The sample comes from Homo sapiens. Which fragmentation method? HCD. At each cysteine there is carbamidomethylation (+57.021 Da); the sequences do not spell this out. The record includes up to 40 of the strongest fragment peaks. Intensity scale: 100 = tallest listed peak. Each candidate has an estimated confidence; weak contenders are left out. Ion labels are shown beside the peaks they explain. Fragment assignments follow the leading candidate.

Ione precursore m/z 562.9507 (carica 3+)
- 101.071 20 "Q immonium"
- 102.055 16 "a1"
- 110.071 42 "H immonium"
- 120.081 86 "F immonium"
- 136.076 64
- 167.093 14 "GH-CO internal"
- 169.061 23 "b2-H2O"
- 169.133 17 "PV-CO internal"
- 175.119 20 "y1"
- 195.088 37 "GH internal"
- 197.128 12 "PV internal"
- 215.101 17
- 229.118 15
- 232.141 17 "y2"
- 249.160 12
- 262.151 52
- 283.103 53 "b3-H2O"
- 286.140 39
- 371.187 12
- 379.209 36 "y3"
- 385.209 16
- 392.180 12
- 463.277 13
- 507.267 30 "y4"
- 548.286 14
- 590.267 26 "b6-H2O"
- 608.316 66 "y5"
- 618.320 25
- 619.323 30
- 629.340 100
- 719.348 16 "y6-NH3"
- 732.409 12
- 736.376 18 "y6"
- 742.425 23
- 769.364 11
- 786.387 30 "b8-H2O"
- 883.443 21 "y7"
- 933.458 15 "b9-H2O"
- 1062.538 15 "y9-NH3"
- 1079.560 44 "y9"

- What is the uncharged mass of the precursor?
  1685.830 Da, where the mass equals 3 times (m/z − 1.00728).

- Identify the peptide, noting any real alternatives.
  EGNLGHPVFQTQFGR (99%)

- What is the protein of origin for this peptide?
  Beta-ureidopropionase (UPB1, Q9UBR1), residues 213 to 227.